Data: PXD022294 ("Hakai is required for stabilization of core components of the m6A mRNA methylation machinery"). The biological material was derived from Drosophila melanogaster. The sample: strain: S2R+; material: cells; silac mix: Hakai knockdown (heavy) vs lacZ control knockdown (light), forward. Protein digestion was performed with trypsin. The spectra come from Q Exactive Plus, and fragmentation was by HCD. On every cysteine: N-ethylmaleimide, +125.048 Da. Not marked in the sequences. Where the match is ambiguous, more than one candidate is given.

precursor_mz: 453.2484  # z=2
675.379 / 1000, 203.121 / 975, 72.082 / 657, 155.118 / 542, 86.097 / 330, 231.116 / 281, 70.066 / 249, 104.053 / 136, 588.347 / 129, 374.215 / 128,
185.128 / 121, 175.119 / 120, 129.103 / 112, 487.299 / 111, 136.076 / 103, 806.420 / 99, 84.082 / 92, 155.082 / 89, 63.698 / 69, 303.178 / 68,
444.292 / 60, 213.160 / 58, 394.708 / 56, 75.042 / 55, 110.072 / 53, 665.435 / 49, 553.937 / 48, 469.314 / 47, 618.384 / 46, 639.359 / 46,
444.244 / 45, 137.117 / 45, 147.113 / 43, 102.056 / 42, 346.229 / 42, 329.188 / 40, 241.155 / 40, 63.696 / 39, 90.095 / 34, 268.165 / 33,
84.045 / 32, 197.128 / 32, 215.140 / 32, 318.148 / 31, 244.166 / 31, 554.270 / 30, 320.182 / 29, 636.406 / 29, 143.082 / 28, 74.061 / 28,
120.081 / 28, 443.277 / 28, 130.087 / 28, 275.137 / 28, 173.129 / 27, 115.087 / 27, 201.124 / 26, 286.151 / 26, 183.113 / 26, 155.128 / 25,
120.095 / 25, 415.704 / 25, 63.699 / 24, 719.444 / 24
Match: VMSTLAQR [firm, 99%]
Mods: none
Theoretical neutral mass: 904.4800 Da
Explained intensity: 64%
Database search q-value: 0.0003
Organism: Drosophila melanogaster
Observed mass: 904.482 Da
Order taken from the database: none
Labelled peaks: 72.082: Imm-V, 74.061: Imm-T, 84.045: Imm-Q-NH3, 86.097: Imm-L/I, 104.053: Imm-M, 175.119: y1, 185.128: LA internal, 197.128: TL-H2O internal, 203.121: a2, 215.140: TL internal, 231.116: b2, 286.151: y2-NH3, 303.178: y2, 318.148: b3, 329.188: y6-H2O^2, 374.215: y3, 394.708: y7-H2O^2, 444.244: precursor-H2O^2, 487.299: y4, 588.347: y5, 675.379: y6, 806.420: y7